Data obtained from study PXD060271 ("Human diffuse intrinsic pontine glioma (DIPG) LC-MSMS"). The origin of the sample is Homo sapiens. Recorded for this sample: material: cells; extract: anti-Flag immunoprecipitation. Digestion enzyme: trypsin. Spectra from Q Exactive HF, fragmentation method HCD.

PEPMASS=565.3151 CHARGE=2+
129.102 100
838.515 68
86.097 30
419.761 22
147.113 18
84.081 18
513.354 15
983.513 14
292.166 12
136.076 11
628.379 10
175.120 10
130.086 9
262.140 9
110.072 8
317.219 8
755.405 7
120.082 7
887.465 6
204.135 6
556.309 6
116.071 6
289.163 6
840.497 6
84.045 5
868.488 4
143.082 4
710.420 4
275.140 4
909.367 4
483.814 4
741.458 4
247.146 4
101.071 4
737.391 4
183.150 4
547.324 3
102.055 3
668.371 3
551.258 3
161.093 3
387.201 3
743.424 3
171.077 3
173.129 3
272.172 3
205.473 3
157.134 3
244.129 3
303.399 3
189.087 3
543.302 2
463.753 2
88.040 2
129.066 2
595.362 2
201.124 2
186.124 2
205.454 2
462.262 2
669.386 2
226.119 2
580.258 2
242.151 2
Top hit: TERPALSLDK (99%)
Mods: none; Elemental formula: C48H84N14O17; Error: +1.6 ppm; Explained intensity: 47%; Backbone bonds with an ion: 5 of 9; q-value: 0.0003; From protein: Calcineurin-binding protein cabin-1 (CABIN1, Q9Y6J0); Species: Homo sapiens; Neutral mass: 1128.616 Da
Annotated peaks: 129.102: y1-18 | 86.097: imm L/I | 147.113: y1 | 84.081: imm K-17 | 983.513: b9 | 130.086: y1-17 | 262.140: y2 | 755.405: b7 | 556.309: prec-18^2+ | 840.497: a8 | 84.045: imm E-18 | 868.488: b8 | 737.391: b7-18 | 102.055: imm E | 668.371: b6 | 387.201: b3 | 743.424: y7 | 244.129: y2-18 | 88.040: imm D | 462.262: y4